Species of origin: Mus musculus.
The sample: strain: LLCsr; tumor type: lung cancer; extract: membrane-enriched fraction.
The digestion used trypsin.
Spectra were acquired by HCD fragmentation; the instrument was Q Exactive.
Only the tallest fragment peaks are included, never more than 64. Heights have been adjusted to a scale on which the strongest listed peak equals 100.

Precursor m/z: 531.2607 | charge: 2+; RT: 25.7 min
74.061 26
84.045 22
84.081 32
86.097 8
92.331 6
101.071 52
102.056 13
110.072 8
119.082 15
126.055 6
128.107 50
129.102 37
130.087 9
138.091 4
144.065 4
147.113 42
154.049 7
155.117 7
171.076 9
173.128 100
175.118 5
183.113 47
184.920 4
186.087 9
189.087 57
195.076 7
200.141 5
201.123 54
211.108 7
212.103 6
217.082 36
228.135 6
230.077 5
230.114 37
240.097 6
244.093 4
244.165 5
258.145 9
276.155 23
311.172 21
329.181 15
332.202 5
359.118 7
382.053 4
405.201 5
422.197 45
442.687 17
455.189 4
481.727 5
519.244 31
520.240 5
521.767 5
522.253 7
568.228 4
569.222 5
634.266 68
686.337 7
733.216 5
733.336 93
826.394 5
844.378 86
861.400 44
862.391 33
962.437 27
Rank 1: VTQVDNEEK
Confidence in the match: 0.99
Elemental formula: C43H72N12O19 | Calculated mass: 1060.5037 Da | Mass error: +3.0 ppm | Cleavages seen: 8 of 8 | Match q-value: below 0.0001 | From protein: Nuclear envelope integral membrane protein 1 (Nemp1, Q6ZQE4) | Residues: 93-101 | Species: Mus musculus | Neutral mass: 1060.507 Da | Order not shown by the fragments: none
Fragment annotation:
Imm-T	74.061
Imm-E-H2O	84.045
Imm-K-NH3	84.081
Imm-Q	101.071
Imm-E	102.056
y1-H2O	129.102
y1-NH3	130.087
y1	147.113
a2	173.128
b2-H2O	183.113
int. QV-CO	200.141
b2	201.123
int. TQ-H2O	212.103
int. QV	228.135
int. DN	230.077
int. TQ	230.114
int. NE	244.093
y2-H2O	258.145
y2	276.155
b3-H2O	311.172
b3	329.181
int. DNE	359.118
y3	405.201
y7-H2O++	422.197
y8++	481.727
y4	519.244
prec-H2O++	522.253
y5	634.266
y6	733.336
y7-NH3	844.378
y7	861.400
y8	962.437